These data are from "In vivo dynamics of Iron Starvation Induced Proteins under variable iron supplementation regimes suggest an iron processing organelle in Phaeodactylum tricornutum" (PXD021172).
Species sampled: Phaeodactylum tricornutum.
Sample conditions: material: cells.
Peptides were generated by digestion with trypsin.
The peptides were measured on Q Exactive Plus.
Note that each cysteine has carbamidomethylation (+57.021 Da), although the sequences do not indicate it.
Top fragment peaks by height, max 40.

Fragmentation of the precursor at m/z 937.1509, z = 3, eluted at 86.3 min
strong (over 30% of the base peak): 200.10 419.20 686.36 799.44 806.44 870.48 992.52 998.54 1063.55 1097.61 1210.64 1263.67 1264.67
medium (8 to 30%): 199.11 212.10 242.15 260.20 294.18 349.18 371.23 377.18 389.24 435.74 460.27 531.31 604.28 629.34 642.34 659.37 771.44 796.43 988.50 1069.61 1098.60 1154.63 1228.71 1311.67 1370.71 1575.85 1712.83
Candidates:
#1 RFDPLGLAQVGSEQTFAWFQAAELK, 0.99
PTMs: none; Theoretical neutral mass: 2808.4235 Da; Mass error: +2.6 ppm; Intensity explained: 74%; Bonds covered: 19 of 24; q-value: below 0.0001; Measured neutral mass: 2808.431 Da; Residues whose order the peaks leave open: R1-D3, P4-L5, S12-E13, L24-K25
Fragment annotation: 200.10: internal-AQ, 242.15: internal-GLA, 260.20: y2, 371.23: y3-H2O, 377.18: internal-QTF, 389.24: y3, 419.20: b3, 435.74: b8 2+, 460.27: y4, 531.31: y5, 629.34: b5, 642.34: y6-NH3, 659.37: y6, 686.36: b6, 771.44: a7, 799.44: b7, 806.44: y7, 870.48: b8, 992.52: y8, 998.54: b9, 1063.55: y9, 1069.61: a10, 1097.61: b10, 1154.63: b11, 1210.64: y10, 1311.67: y11, 1370.71: b13, 1712.83: y15